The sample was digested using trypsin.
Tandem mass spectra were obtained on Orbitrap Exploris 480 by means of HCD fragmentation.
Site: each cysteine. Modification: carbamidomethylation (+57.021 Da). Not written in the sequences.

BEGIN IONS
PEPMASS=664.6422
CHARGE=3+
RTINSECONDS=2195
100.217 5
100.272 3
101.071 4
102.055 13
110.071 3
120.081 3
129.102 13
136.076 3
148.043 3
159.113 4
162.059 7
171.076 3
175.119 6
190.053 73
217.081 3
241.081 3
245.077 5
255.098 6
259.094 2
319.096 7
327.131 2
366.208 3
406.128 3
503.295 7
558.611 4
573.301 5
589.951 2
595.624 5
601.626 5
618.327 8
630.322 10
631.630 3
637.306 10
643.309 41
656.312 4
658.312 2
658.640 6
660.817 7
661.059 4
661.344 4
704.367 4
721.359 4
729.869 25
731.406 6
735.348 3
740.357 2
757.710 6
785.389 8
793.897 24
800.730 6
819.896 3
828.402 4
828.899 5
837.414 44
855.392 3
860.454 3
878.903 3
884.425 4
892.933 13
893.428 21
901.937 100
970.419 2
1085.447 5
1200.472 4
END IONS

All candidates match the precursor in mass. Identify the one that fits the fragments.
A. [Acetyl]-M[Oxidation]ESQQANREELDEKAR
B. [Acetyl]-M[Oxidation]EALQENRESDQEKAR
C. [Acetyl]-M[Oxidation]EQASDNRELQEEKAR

Select A ([Acetyl]-M[Oxidation]ESQQANREELDEKAR). Totals of matched b and y ions: 15 for A, 6 for B and 6 for C.

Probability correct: 0.99
Labelled peaks:
101.071 → immonium Q
102.055 → immonium E
162.059 → a1
175.119 → y1
190.053 → b1
217.081 → int. ES
241.081 → int. EE-H2O
245.077 → int. DE
255.098 → b2-CH4SO
259.094 → int. EE
319.096 → b2
366.208 → y6^2
406.128 → b3
503.295 → y4
558.611 → y14^3
573.301 → y9^2
601.626 → y15^3
618.327 → y5
630.322 → y10^2
643.309 → parent-CH4SO^3
658.640 → parent-H2O^3
721.359 → y12-NH3^2
729.869 → y12^2
731.406 → y6
785.389 → y13-NH3^2
793.897 → y13^2
828.402 → y14-H2O^2
828.899 → y14-NH3^2
837.414 → y14^2
860.454 → y7
892.933 → y15-H2O^2
893.428 → y15-NH3^2
901.937 → y15^2